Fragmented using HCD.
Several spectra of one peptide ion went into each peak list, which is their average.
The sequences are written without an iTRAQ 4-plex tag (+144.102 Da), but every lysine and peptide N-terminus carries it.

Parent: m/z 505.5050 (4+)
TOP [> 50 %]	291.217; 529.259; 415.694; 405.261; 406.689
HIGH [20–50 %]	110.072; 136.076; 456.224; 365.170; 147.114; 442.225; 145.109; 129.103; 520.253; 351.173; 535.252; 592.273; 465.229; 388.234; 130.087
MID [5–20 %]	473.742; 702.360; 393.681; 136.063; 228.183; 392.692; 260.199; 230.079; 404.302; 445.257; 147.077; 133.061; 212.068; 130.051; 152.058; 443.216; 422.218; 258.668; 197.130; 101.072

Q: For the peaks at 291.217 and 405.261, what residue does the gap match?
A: Gap 114.044: asparagine (N), residue mass 114.043.

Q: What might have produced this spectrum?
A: SSTDGHTVQINDNTNK
Est. probability: 99%

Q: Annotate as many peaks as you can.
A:
101.072 imm. Q
110.072 imm. H
145.109 cleaved tag
230.079 ND internal
291.217 y1
365.170 b6(2+)
388.234 y2-17
405.261 y2
406.689 b7-18(2+)
415.694 b7(2+)
456.224 b8-18(2+)
465.229 b8(2+)
520.253 b9-18(2+)
529.259 b9(2+)
535.252 b4
592.273 b5

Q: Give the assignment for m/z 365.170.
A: It is b6(2+) at m/z 365.170: the first 6 residues (SSTDGH), charge 2+.

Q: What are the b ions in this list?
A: b4, b5, b6, b7, b8 and b9.

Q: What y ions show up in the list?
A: y1 and y2.